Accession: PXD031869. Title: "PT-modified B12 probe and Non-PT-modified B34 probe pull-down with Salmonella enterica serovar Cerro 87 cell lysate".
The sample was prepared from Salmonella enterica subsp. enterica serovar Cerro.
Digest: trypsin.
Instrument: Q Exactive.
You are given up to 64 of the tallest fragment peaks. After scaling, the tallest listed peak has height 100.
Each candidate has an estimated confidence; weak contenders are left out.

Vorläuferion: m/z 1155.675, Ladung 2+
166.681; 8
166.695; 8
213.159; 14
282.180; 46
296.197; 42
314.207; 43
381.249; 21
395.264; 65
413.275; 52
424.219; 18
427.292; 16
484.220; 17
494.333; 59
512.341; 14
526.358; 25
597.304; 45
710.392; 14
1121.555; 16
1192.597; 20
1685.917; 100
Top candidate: VLSLLVPALLVAGAANAAEIYNK (0.90)
Mods: none
Chemical formula: C107H180N26O30
Monoisotopic mass: 2309.3359 Da
Matched intensity: 83%
Cleavages seen: 7 of 22
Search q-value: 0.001
Fragment annotation: y17 = 1685.917, b4-H2O = 395.264, internal-PALLV = 494.333, b4 = 413.275, b3-H2O = 282.180, internal-LSL = 314.207, internal-LSL-H2O = 296.197, b5 = 526.358, internal-LVPA = 381.249, y12 = 1192.597, y3 = 424.219, internal-LSLL = 427.292, y11 = 1121.555, b2 = 213.159